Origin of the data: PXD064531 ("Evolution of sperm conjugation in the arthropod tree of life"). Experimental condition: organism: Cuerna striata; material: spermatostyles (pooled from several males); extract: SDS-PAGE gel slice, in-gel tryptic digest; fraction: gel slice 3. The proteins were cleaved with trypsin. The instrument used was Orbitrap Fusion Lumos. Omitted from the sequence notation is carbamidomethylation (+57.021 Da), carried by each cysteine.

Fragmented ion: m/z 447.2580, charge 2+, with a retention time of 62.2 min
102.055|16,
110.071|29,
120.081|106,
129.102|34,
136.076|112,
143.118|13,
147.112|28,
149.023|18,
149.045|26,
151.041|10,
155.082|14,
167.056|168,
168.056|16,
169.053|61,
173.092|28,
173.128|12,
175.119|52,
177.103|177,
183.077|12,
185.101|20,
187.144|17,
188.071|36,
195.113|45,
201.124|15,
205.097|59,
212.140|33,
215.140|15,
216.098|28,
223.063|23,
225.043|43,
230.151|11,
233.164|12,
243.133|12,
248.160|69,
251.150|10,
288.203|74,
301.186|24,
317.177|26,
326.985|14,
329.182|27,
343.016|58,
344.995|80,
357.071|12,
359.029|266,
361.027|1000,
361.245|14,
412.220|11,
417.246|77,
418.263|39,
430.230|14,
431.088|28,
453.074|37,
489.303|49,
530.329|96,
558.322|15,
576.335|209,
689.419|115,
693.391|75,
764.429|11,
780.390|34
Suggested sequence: GFISAGLTK
Confidence: 0.99
Modifications: none
Monoisotopic mass: 892.5018 Da
Bonds covered: 7 of 8
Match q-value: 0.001
Protein: Pyrroline-5-carboxylate reductase catalytic N-terminal domain-containing protein (g.31215, A0A1B6F7I4)
Precursor neutral mass: 892.501 Da
Order not shown by the fragments: G1-F2
Peak labels: y1 (147.11), y2 (248.16), y3 (361.25), y4 (418.26), y5 (489.30), y6 (576.34), y7 (689.42), b2 (205.10), y1-H2O (129.10), y2-H2O (230.15), y4-NH3(2+) (201.12), y6-H2O (558.32), a2 (177.10), SAG internal (216.10), ISAG internal (329.18), immonium F (120.08)